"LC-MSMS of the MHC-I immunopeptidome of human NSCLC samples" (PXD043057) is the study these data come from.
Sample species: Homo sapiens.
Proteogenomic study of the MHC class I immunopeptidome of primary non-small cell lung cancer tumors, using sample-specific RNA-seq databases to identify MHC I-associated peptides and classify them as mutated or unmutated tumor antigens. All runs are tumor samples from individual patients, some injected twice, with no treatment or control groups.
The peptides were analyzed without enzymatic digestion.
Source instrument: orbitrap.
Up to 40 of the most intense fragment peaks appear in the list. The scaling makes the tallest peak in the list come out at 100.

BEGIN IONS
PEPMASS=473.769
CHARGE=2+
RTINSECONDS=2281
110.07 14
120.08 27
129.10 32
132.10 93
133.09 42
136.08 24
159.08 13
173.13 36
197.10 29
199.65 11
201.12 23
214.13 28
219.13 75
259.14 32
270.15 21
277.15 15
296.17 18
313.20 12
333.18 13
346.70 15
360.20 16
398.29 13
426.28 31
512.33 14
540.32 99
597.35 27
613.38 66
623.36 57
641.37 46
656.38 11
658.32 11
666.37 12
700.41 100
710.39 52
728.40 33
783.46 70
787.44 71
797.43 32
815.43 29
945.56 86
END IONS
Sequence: GRVLNTSSL
Estimated probability: 0.99
Mods: none
Elemental formula: C39H71N13O14
Calculated monoisotopic mass: 945.5243 Da
Bond coverage: 7 of 8
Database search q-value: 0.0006
Source protein: Neurobeachin-like protein 2 (NBEAL2, Q6ZNJ1)
Neutral mass: 945.523 Da
Order not fixed by the main ion series: G1-R2
Peaks accounted for:
132.10 → y_1+
197.10 → b_2-NH3+
201.12 → y_2-H2O+
214.13 → b_2+
219.13 → y_2+
296.17 → b_3-NH3+
313.20 → b_3+
398.29 → a_4+
426.28 → b_4+
512.33 → a_5+
540.32 → b_5+
613.38 → a_6+
623.36 → b_6-H2O+
641.37 → b_6+
700.41 → a_7+
710.39 → b_7-H2O+
728.40 → b_7+
787.44 → a_8+
797.43 → b_8-H2O+
815.43 → b_8+